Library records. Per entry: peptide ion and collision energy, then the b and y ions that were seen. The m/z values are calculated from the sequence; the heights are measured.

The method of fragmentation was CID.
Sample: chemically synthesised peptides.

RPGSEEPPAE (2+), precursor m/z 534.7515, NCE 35
254.161	5	b2+
316.150	14	y3+
377.180	6	b7++
398.215	2	b4+
413.203	100	y4+
425.706	31	b8++
461.225	73	b9++
527.257	5	b5+
656.300	97	b6+
753.353	18	b7+
815.342	2	y8+
921.442	30	b9+

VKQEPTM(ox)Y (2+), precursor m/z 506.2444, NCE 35
182.081	17	y1+
228.171	11	b2+
243.140	1	b4++
291.666	1	b5++
329.117	13	y2+
356.229	8	b3+
415.707	64	b7++
430.164	8	y3+
456.710	4	y7++
485.272	70	b4+
527.217	100	y4+
582.325	3	b5+
656.260	7	y5+
683.372	11	b6+
784.318	28	y6+
830.408	34	b7+
912.413	6	y7+

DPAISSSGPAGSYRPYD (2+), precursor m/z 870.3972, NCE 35
284.124	19	b3+
297.108	2	y2+
394.161	28	y3+
397.208	23	b4+
484.240	17	b5+
550.262	28	y4+
571.272	6	b6+
628.781	2	y12++
658.304	13	b7+
672.297	3	y13++
673.820	6	b14++
713.325	24	y5+
715.326	18	b8+
722.347	5	b15++
728.839	9	y14++
764.357	14	y15++
800.357	15	y6+
803.878	36	b16++
812.378	15	b9+
857.379	22	y7+
883.416	14	b10+
928.416	3	y8+
940.437	10	b11+
1025.469	58	y9+
1027.469	16	b12+
1082.490	59	y10+
1169.522	36	y11+
1190.532	16	b13+
1256.554	36	y12+
1343.586	100	y13+
1346.634	69	b14+
1456.670	9	y14+
1527.707	2	y15+

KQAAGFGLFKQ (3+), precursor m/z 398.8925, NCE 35
147.076	3	y1+
211.624	6	y3++
268.166	20	y4++
275.171	9	y2+
296.676	28	y5++
302.166	11	b6++
328.198	3	b3+
330.677	13	b7++
370.211	7	y6++
387.219	96	b8++
422.240	100	y3+
456.257	12	b5+
460.753	14	b9++
524.801	42	b10++
535.324	14	y4+
592.345	18	y5+
603.325	26	b6+
660.346	24	b7+
773.430	4	b8+
920.499	4	b9+

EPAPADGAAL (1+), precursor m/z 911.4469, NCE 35
446.225	12	y5+
466.230	4	b5+
517.262	4	y6+
581.257	6	b6+
614.314	100	y7+
638.278	2	b7+
685.352	24	y8+
709.315	9	b8+
780.352	19	b9+

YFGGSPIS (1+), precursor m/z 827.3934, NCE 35
311.139	3	b2+
316.187	44	y3+
368.160	2	b3+
403.219	8	y4+
425.182	1	b4+
460.240	3	y5+
512.214	33	b5+
517.262	20	y6+
609.267	10	b6+
664.330	8	y7+
722.351	100	b7+

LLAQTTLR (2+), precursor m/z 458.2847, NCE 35
175.119	3	y1+
227.175	30	b2+
288.203	4	y2+
298.213	6	b3+
345.201	6	y6++
389.251	6	y3+
401.743	5	y7++
426.271	9	b4+
490.298	16	y4+
527.319	2	b5+
618.357	17	y5+
628.366	2	b6+
689.394	100	y6+
741.451	2	b7+
802.478	5	y7+

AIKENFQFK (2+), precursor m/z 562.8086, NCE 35
185.128	2	b2+
294.181	6	y2+
313.223	1	b3+
422.240	2	y3+
442.266	6	b4+
470.748	100	y7++
527.290	11	y8++
569.308	3	y4+
683.351	16	y5+
703.377	2	b6+
812.394	39	y6+
831.436	3	b7+
940.489	22	y7+
978.504	3	b8+

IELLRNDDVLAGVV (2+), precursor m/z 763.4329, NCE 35
243.134	16	b2+
274.176	9	y3+
356.218	26	b3+
469.302	10	b4+
529.285	2	y10++
557.366	1	y6+
585.828	3	y11++
642.370	57	y12++
706.891	5	y13++
854.473	3	b7+
1057.564	100	y10+
1068.568	1	b9+
1170.648	36	y11+
1252.690	12	b11+
1283.732	23	y12+